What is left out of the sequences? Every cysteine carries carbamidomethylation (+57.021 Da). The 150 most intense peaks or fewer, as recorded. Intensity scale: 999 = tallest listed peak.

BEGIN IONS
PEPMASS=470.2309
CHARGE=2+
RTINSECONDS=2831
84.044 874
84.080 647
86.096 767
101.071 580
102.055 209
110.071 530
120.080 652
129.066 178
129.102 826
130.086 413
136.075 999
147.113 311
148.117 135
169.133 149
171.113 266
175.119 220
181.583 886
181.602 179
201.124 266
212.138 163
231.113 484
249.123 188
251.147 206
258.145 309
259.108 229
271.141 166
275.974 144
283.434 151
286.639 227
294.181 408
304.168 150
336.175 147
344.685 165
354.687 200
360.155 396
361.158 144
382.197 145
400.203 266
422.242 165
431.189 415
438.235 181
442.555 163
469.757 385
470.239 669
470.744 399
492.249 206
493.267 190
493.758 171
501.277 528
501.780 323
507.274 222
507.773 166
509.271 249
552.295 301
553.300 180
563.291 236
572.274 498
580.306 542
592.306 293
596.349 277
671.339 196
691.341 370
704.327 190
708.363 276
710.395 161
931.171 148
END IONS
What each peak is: y1+ +K at 147.11; y3+ +QY at 438.24; y4+ +A at 509.27; y5+ +A at 580.31; b4+ at 360.16; b5+ +A at 431.19; y1-H2O+ at 129.10; y1-NH3+ at 130.09; y4-NH3+ at 492.25; internal AAQ at 271.14; immonium Q-NH3 at 84.04; immonium K-NH3 at 84.08; immonium Q at 101.07; immonium Y at 136.08; b4+ isotope at 361.16
Candidate sequences: {"TGSNAAQYK": 0.95}
Elemental formula: C39H62N12O15
Protein: Actin filament-associated protein 1 (AFAP1, Q8N556)
Position in protein: 546-554
Organism: Homo sapiens
Measured neutral mass: 938.447 Da

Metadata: The origin of the sample is Homo sapiens. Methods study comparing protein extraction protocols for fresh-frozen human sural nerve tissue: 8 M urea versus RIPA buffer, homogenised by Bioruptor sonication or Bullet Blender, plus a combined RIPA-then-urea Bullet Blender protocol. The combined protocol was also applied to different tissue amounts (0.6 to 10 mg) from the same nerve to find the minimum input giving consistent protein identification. Conditions of this sample: material: sural nerve tissue, fresh frozen; extract: RIPA buffer, Bullet Blender. Digestion was done with trypsin. Instrument = Orbitrap Eclipse; fragmentation = HCD.